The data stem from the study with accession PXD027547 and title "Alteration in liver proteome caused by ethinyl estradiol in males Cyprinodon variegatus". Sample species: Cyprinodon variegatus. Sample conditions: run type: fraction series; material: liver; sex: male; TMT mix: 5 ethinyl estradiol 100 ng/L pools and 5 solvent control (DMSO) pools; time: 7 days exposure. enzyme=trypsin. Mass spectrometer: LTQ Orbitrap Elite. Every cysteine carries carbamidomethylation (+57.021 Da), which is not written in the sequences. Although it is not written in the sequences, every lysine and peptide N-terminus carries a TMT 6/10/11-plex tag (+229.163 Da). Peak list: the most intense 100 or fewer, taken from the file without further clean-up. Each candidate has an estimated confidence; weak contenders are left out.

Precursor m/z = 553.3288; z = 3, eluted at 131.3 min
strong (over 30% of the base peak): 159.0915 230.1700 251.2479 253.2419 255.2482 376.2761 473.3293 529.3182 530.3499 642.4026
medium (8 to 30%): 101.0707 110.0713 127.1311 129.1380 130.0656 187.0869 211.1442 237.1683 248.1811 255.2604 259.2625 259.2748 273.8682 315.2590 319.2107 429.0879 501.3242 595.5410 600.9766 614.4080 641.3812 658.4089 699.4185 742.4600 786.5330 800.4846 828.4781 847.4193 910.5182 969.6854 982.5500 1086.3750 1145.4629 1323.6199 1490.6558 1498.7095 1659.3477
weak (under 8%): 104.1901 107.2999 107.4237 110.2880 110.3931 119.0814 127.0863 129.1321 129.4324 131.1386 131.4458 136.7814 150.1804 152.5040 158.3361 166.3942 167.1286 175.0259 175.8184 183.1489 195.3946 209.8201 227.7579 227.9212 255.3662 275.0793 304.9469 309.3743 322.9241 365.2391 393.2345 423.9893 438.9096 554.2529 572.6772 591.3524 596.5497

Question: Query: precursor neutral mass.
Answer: 1656.965 Da, calculated as (m/z − 1.00728) × 3.

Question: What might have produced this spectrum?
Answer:
1. LGELWATQGPK, 0.99

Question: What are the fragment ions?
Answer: 101.0707 (Imm-Q) | 127.1311 (reporter) | 129.1321 (reporter) | 129.1380 (reporter) | 131.1386 (reporter) | 159.0915 (Imm-W) | 230.1700 (tag ion) | 237.1683 (y2(2+)) | 315.2590 (a1) | 376.2761 (y1) | 473.3293 (y2) | 501.3242 (a3) | 529.3182 (b3) | 530.3499 (y3) | 614.4080 (a4) | 641.3812 (y4-17) | 642.4026 (b4) | 658.4089 (y4) | 800.4846 (a5) | 828.4781 (b5) | 982.5500 (b7-18)

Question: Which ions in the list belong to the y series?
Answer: y1, y2, y3 and y4.

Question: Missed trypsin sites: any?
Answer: No site was missed.